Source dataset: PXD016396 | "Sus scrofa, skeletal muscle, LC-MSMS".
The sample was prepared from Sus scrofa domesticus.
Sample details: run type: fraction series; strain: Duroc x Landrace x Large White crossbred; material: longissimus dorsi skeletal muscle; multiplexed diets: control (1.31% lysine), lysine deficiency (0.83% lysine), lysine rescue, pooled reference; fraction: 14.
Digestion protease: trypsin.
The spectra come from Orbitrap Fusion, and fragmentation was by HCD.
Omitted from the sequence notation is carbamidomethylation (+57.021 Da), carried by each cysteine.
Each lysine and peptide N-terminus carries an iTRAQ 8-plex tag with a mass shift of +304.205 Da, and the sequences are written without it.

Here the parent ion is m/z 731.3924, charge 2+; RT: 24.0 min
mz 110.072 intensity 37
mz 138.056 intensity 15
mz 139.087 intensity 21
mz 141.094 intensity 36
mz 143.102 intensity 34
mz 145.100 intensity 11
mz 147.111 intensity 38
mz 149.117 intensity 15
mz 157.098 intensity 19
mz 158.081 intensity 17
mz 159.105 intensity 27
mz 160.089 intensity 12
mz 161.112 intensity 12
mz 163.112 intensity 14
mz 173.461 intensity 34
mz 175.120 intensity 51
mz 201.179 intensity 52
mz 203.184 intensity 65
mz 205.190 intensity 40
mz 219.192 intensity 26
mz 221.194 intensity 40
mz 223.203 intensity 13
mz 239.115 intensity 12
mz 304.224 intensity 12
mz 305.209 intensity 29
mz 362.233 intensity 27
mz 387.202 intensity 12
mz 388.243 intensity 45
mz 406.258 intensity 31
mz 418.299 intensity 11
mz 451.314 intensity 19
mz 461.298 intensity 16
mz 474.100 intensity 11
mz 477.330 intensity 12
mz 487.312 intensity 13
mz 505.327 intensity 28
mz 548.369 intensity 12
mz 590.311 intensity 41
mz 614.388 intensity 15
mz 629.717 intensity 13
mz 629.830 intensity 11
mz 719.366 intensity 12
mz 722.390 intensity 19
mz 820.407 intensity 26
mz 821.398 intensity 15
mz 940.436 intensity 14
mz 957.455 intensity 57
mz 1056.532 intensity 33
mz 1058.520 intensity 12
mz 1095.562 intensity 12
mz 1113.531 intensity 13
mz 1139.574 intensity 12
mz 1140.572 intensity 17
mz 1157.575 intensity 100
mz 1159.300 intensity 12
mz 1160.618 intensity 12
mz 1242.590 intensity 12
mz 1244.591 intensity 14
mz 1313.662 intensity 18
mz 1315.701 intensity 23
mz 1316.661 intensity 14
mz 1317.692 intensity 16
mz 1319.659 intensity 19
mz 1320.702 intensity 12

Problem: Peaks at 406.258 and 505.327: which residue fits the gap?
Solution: Taking the difference yields 99.069, in agreement with valine (V), residue mass 99.068.

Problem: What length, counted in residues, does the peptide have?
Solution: 9 amino acid residues.

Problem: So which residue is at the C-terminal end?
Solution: That is arginine (R).

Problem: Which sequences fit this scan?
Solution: {"TVHTEWTQR": 0.95}

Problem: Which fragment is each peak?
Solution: {"175.120": "y1", "590.311": "y4", "820.407": "y6", "957.455": "y7", "1056.532": "y8", "406.258": "b1", "505.327": "b2", "387.202": "y3-NH3", "940.436": "y7-NH3", "487.312": "b2-H2O", "477.330": "a2", "614.388": "a3", "722.390": "p-H2O++", "110.072": "immonium H"}

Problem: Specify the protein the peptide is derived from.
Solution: Acylamino-acid-releasing enzyme (APEH, P19205), residues 45 to 53; the same sequence is also encoded elsewhere (other genes: 3).

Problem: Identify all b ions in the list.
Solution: b1 and b2.

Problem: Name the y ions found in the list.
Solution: y1, y4, y6, y7 and y8.